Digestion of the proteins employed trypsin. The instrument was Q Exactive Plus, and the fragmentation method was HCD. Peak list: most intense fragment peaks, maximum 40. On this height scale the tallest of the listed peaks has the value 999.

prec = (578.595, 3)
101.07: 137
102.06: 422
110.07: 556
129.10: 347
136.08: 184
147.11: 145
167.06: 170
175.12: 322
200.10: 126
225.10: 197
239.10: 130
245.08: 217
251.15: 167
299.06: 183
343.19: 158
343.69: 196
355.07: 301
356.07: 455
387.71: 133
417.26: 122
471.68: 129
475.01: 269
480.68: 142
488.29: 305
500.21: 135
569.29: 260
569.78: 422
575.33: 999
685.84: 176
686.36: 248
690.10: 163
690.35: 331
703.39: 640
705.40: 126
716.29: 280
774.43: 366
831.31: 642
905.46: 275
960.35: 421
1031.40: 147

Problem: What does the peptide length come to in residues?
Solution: Length: 15 residues.

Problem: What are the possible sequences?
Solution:
#1 HSTSSTDDEAQSAK(+114.04)R, firm

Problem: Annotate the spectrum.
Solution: 101.07 is imm(Q), 102.06 is imm(E), 110.07 is imm(H), 175.12 is y1, 200.10 is AQ internal, 225.10 is b2, 245.08 is DE internal, 343.19 is y5-H2O²⁺, 343.69 is y5-NH3²⁺, 387.71 is y6²⁺, 417.26 is y2, 471.68 is b9-H2O²⁺, 480.68 is b9²⁺, 488.29 is y3, 500.21 is b5, 575.33 is y4, 686.36 is y5-NH3, 703.39 is y5, 716.29 is b7, 774.43 is y6, 831.31 is b8, 960.35 is b9, 1031.40 is b10